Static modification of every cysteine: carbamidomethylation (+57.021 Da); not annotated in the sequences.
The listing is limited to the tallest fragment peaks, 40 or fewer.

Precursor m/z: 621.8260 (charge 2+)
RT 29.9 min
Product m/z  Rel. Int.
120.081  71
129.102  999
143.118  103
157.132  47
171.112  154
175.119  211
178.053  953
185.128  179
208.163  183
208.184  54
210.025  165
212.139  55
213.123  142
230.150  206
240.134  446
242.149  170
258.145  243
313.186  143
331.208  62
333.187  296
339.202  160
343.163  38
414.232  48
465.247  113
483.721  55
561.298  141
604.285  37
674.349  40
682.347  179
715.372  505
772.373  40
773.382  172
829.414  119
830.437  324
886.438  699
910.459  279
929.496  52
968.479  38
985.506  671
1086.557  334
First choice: ALERPDLDASR
Probability correct: 99%
PTMs: none; Molecular formula: C51H87N17O19; Calculated monoisotopic mass: 1241.6364 Da; Precursor mass error: +0.8 ppm; Explained intensity: 18%; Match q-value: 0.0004; Organism: Amycolatopsis mediterranei; Residues the ladder does not order: A1-L2, P5-D6, L7-D8, A9-S10
Annotation:
  175.119 y(1) +R
  333.187 y(3) +AS
  561.298 y(5) +LD
  773.382 y(7) +PD
  465.247 y(8)²⁺ +R
  185.128 b(2) +AL
  682.347 b(6)
  910.459 b(8) +LD
  157.132 a(2)

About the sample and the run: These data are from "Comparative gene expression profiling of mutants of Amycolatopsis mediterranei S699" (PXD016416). This sample is of Amycolatopsis mediterranei S699 origin. The sample: material: cells. Cleaved with trypsin. Instrument | Q Exactive.